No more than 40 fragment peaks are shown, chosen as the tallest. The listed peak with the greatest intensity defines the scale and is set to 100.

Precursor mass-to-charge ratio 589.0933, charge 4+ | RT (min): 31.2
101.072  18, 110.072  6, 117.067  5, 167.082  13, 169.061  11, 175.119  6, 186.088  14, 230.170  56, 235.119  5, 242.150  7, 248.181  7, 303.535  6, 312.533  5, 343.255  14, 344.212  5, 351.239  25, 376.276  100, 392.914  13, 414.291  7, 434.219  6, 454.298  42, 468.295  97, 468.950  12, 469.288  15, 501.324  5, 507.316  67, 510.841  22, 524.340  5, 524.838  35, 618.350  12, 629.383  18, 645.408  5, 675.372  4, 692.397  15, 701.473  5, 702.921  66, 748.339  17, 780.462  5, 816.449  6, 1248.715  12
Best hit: [TMT6plex]-NK[TMT6plex]PHIQLDIGSGQMK[TMT6plex]
Match confidence: 99%
Monoisotopic mass: 2352.3556 Da
Share of listed intensity explained: 74%
Protein: Endoplasmic reticulum chaperone BIP (hspa5, Q7SZD3)
Protein's organism: Danio rerio
Peak identities: imm. Q (101.072), imm. H (110.072), internal-GQ (186.088), whole tag (230.170), internal-PH (235.119), internal-IQ (242.150), b4(3+) (312.533), b1 (344.212), b2(2+) (351.239), y1 (376.276), b6(3+) (392.914), b4(2+) (468.295), b8(3+) (468.950), b8(3+) isotope (469.288), y2 (507.316), b5(2+) (524.838), y3-NH3 (618.350), b7(2+) (645.408), y4-NH3 (675.372), y4 (692.397), b2 (701.473), b8(2+) (702.921)
Another precursor seems to contribute: [TMT6plex]-IASQADSIGQEAMGR, 3+, precursor 588.30. Ions: y1 (175.119), b2 (414.291), y4 (434.219), b3 (501.324), b4 (629.383), y7 (748.339)

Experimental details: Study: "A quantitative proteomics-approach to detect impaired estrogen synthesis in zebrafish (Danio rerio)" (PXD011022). The sample is from Danio rerio. Recorded for this sample: material: testis; time: 21 days exposure. Peptides were produced with trypsin as the protease. The experiment used Q Exactive as its mass spectrometer.